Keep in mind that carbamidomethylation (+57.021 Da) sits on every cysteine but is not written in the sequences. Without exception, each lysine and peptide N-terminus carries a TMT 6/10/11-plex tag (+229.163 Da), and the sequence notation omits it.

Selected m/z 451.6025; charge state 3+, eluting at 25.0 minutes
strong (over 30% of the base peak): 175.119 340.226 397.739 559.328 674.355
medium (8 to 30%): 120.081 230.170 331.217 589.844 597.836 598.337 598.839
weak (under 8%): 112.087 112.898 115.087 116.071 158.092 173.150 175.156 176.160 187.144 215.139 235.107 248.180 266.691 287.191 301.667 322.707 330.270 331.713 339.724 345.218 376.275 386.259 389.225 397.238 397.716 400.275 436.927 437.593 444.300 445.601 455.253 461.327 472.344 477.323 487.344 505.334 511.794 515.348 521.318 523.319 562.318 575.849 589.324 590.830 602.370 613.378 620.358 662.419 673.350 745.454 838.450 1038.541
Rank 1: TLDDFKR
P(correct): 99%
Elemental formula: C55[13C]8H103N13[15N]2O17
Precursor mass error: -0.6 ppm
Intensity explained: 71%
Bond coverage: 6 of 6
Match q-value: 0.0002
Protein: Glycine betaine/L-proline ABC transporter substrate-binding protein ProX (proX, A0A6P1ZF96)
Species: Oceanidesulfovibrio marinus
Observed mass: 1351.786 Da
Identified fragments:
175.119 → y1
266.691 → y2++
340.226 → y3++
397.739 → y4++
455.253 → y5++
511.794 → y6++
331.217 → b1
444.300 → b2
559.328 → b3
674.355 → b4
589.844 → b6++
158.092 → y1-NH3
515.348 → y2-NH3
662.419 → y3-NH3
331.713 → y3-NH3++
389.225 → y4-NH3++
445.601 → parent-H2O+++
505.334 → int FK
620.358 → int DFK
112.087 → Imm-R-NH3
120.081 → Imm-F
230.170 → tag ion

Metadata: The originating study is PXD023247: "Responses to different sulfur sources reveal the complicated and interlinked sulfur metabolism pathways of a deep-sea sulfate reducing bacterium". The sample derives from Oceanidesulfovibrio marinus. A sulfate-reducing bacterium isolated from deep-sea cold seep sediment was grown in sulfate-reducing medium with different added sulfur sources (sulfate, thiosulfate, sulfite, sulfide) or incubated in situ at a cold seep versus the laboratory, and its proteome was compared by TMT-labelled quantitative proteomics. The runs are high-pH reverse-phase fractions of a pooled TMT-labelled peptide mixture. Sample details: run type: fraction series; strain: CS1; material: cells. enzyme=trypsin. Spectra from Q Exactive Plus, fragmentation method HCD.